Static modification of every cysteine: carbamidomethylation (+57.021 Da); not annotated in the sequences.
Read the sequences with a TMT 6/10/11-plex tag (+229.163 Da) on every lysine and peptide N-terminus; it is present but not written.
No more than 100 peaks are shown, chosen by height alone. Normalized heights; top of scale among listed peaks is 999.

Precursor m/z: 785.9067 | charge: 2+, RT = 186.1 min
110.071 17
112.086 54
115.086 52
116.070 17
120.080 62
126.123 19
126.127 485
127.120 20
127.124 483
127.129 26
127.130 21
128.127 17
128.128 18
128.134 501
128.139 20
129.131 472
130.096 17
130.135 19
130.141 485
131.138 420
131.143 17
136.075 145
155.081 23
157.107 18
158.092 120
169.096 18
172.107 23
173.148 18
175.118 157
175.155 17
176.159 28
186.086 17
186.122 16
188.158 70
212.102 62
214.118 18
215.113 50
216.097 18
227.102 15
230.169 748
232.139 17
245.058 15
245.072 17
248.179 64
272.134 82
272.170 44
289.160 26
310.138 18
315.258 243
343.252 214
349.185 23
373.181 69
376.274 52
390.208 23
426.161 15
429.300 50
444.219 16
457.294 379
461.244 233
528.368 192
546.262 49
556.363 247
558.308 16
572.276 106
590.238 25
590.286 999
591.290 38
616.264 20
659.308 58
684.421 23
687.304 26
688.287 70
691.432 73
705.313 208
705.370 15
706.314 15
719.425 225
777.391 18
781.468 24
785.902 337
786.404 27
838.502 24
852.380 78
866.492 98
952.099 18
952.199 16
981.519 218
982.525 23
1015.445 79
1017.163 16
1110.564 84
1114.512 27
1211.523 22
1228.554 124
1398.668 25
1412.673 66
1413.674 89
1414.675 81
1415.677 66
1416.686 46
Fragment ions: imm. R-NH3 (112.086), imm. F (120.080), reporter (126.123), reporter (126.127), reporter (127.120), reporter (127.124), reporter (127.129), reporter (127.130), reporter (128.127), reporter (128.128), reporter (128.134), reporter (128.139), reporter (129.131), reporter (130.135), reporter (130.141), reporter (131.138), reporter (131.143), imm. Y (136.075), y(1)-H2O (157.107), y(1)-NH3 (158.092), y(1) (175.118), int NV-CO (186.122), int NV (214.118), y(2)-NH3 (215.113), int TGG (216.097), cleaved tag (230.169), y(2) (232.139), y(3)-NH3 (272.134), y(3) (289.160), a(1) (315.258), b(1) (343.252), y(4)-NH3 (373.181), y(4) (390.208), int YFN[Deamidated] (426.161), a(2) (429.300), y(5)-NH3 (444.219), b(2) (457.294), y(5) (461.244), a(3) (528.368), b(3) (556.363), y(6)-H2O (572.276), y(6) (590.286), y(6) isotope (591.290), y(7)-H2O (687.304), y(7)-NH3 (688.287), a(4) (691.432), y(7) (705.313), y(7) isotope (706.314), b(4) (719.425), precursor-NH3++ (777.391), precursor++ (785.902), precursor++ isotope (786.404), a(5) (838.502), y(8) (852.380), b(5) (866.492), b(6) (981.519), b(6) isotope (982.525), y(9) (1015.445), b(7) (1110.564), y(10) (1114.512), y(11)-NH3 (1211.523), y(11) (1228.554)
Call: INVYFN[Deamidated]EATGGR
Certainty: 99%
Modifications: deamidation on N6; Mass error: -0.1 ppm; Explained intensity: 88%; Cleavages seen: 11 of 11; From protein: Tubulin beta-1/beta-2 chain (TUBB1, P04690); Position in protein: 47-58; Residues the ladder does not order: none

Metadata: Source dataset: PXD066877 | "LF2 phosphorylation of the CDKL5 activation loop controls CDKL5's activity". The sample originates from Chlamydomonas reinhardtii. Protease for the digest: trypsin. Which fragmentation method? HCD.